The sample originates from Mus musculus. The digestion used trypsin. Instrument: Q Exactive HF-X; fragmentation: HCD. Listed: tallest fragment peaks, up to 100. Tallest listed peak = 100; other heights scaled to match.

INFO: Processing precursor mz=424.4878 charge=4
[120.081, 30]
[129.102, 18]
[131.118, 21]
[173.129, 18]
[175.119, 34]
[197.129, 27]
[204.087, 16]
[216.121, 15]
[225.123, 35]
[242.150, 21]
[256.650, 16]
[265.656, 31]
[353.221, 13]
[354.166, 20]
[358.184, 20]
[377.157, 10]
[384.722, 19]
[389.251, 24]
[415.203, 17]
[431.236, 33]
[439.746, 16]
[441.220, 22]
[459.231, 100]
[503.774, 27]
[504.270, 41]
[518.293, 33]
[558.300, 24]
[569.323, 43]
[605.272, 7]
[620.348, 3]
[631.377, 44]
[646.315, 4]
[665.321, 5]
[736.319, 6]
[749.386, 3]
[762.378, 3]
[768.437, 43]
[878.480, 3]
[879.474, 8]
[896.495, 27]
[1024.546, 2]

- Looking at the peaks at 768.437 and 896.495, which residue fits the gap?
  Gap: 128.058 | Match: glutamine (Q) | Residue mass: 128.059

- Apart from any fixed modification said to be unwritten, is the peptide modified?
  No modification to report.

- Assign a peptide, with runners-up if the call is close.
  SRNTVLQQHLETLR - 0.99

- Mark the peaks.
  459.231: b4; 631.377: y5; 768.437: y6; 569.323: y9²⁺; 504.270: y8-NH3²⁺; 175.119: y1; 431.236: a4; 518.293: y4; 896.495: y7; 503.774: y8-H2O²⁺; 558.300: b5; 389.251: y3; 441.220: b4-H2O; 242.150: internal LQ; 358.184: b3; 384.722: y6²⁺; 439.746: y7-H2O²⁺; 879.474: y7-NH3; 878.480: y7-H2O; 1024.546: y8

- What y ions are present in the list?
  y1, y3, y4, y5, y6, y7, y8 and y9.